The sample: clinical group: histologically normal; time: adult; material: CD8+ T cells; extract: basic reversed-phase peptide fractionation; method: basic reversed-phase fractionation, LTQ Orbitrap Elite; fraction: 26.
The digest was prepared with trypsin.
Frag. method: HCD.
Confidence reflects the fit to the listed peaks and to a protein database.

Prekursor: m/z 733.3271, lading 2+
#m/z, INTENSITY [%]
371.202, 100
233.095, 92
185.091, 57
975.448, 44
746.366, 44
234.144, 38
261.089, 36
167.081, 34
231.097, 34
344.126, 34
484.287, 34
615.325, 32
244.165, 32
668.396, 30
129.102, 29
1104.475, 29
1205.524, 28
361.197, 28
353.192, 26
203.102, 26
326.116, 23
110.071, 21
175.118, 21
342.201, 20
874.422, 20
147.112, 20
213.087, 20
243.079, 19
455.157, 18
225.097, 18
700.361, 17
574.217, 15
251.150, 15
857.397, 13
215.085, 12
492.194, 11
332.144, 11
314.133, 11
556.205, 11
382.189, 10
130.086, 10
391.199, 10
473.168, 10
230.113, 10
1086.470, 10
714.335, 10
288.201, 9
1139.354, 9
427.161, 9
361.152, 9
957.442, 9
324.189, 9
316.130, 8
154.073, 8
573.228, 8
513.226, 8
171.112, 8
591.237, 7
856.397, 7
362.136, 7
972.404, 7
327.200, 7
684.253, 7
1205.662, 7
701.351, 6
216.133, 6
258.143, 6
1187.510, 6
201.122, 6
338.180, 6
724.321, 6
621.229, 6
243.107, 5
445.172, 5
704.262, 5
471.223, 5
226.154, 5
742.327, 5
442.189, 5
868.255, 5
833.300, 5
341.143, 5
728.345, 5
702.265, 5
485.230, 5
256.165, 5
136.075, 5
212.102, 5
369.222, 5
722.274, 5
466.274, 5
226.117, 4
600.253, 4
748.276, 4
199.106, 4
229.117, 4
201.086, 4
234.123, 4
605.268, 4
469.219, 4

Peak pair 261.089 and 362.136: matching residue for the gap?
For a gap of 101.047, the match is threonine (T), with residue mass 101.048.

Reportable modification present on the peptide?
The answer is no.

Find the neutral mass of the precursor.
The m/z less the proton mass (1.00728), all multiplied by 2, is 1464.640 Da.

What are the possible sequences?
EMTETQMMIHSK [secure, 99%]

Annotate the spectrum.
[(110.071, "imm H"), (129.102, "y1-H2O"), (130.086, "y1-NH3"), (147.112, "y1"), (216.133, "y2-H2O"), (233.095, "a2"), (234.144, "y2"), (243.079, "b2-H2O"), (261.089, "b2"), (314.133, "int(TET-H2O)"), (332.144, "int(TET)"), (338.180, "int(IHS)"), (344.126, "b3-H2O"), (353.192, "y3-H2O"), (361.152, "int(TQM)"), (362.136, "b3"), (371.202, "y3"), (382.189, "int(MIH)"), (466.274, "y4-H2O"), (469.219, "int(MIHS)"), (473.168, "b4-H2O"), (484.287, "y4"), (492.194, "int(TQMM)"), (513.226, "int(MMIH)"), (574.217, "b5-H2O"), (615.325, "y5"), (724.321, "precursor-H2O²⁺"), (746.366, "y6"), (857.397, "y7-NH3"), (874.422, "y7")]

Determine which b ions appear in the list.
b2 and b3.

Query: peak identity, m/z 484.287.
The signal at m/z 484.287 corresponds to y4, namely the last 4 residues (IHSK), charge 1+.

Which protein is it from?
G-protein coupled receptor 183 (GPR183, P32249), residues 345 to 356.